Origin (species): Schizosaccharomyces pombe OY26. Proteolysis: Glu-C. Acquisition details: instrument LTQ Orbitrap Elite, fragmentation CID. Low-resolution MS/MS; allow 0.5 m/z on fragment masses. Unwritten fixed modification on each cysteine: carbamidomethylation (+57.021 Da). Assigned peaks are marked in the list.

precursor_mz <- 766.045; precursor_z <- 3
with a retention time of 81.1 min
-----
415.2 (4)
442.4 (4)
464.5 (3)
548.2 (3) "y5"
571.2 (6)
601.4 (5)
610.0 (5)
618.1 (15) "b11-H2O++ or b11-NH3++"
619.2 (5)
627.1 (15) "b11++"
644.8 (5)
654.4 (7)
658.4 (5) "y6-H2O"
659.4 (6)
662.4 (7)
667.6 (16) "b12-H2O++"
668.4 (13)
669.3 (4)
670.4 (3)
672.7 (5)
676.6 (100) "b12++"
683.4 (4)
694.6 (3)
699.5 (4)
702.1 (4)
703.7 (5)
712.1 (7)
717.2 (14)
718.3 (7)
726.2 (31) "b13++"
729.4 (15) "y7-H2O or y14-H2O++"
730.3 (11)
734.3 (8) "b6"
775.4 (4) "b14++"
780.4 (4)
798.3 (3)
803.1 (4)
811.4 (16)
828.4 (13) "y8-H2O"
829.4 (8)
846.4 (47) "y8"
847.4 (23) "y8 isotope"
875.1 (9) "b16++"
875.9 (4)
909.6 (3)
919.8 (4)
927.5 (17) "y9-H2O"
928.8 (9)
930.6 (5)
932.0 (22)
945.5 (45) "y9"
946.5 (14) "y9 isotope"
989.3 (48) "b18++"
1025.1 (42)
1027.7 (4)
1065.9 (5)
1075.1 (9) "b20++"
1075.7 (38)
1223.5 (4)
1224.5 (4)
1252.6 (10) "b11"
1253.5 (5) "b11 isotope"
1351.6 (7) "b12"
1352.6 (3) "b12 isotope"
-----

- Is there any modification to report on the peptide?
  No reportable modification.

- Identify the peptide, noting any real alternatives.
  KLAEEYSDDSNVVVAKIDATE
Match probability: 99%